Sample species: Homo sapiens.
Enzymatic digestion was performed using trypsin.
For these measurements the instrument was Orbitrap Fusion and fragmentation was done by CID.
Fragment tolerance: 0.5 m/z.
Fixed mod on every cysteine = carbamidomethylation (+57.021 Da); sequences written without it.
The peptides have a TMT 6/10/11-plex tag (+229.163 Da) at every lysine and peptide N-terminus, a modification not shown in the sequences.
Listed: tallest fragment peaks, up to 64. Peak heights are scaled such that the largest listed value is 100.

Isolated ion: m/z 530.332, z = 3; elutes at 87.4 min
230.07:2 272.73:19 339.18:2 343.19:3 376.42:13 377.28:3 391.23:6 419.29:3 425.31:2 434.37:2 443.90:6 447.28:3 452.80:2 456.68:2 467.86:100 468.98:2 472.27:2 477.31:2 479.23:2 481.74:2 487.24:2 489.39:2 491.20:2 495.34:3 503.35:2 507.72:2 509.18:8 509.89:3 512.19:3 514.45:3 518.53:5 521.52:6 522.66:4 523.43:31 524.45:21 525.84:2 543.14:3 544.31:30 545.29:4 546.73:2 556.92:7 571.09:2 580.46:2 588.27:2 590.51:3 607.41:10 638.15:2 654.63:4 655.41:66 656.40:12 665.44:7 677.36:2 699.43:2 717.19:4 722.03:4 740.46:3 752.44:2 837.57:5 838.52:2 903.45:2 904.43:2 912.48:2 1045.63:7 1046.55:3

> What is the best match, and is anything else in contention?
1) IPSQPPPVPAK - confident

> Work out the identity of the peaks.
467.86 [y7 2+], 655.41 [b4], 523.43 [b8 2+], 544.31 [y3], 272.73 [y3 2+], 376.42 [y1], 656.40 [b4 iso1], 607.41 [b10 2+], 1045.63 [b8], 837.57 [y6], 545.29 [y3 iso1], 1046.55 [b8 iso1], 740.46 [y5], 377.28 [y1 iso1], 343.19 [b1], 447.28 [y2], 419.29 [y6 2+], 838.52 [y6 iso1], 425.31 [b6 2+], 752.44 [b5]